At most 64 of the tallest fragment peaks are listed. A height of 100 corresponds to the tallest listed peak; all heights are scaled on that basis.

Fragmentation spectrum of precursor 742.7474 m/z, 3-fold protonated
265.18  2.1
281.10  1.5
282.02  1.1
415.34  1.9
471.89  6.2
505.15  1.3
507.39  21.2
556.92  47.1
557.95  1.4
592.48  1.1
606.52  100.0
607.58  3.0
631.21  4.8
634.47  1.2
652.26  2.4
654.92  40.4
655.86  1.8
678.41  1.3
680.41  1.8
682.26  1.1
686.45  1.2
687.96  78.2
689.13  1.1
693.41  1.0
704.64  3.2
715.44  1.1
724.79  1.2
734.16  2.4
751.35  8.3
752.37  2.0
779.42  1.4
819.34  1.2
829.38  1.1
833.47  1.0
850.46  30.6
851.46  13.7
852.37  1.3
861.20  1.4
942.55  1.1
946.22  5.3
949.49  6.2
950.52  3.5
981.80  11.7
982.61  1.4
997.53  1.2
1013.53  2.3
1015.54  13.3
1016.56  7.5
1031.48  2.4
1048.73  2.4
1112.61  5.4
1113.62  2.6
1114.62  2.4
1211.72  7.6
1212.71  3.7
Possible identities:
* [+229.1629]-GGGEVEALAVVPVGQQGLAVF (probable, 90%)
Modifications: a TMT 6/10/11-plex tag on the N-terminus
Molecular formula: C98[13C]4H165N24[15N]O30
Calculated monoisotopic mass: 2225.2259 Da
Intensity explained: 58%
Backbone bonds with an ion: 7 of 20
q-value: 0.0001
Peptide ends: one end was not made by the enzyme
Residues whose order the peaks leave open: G1-A9, G14-L18, V20-F21
Marked peaks: 265.18 (y2), 507.39 (b9^2), 556.92 (b10^2), 606.52 (b11^2), 654.92 (b12^2), 704.64 (b13^2), 946.22 (b18^2), 981.80 (b19^2), 1013.53 (b9), 1015.54 (y10), 1016.56 (y10 13C), 1112.61 (b10), 1113.62 (b10 13C), 1211.72 (b11), 1212.71 (b11 13C)

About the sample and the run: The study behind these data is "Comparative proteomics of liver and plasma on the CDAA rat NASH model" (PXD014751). organism=Rattus norvegicus. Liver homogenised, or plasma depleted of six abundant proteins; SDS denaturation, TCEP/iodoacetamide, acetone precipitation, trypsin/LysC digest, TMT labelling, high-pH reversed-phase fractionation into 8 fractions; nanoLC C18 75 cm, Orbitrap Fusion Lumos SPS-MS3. Sample details: strain: Han Wistar (RjHan:WI); time: 12 weeks on diet; diet: CDAA and CSAA animals mixed in one TMT plex. Proteolysis was carried out with trypsin. MS2 spectra: CID, acquired on Orbitrap Fusion Lumos. MS2 resolution: low (0.5 m/z tolerance).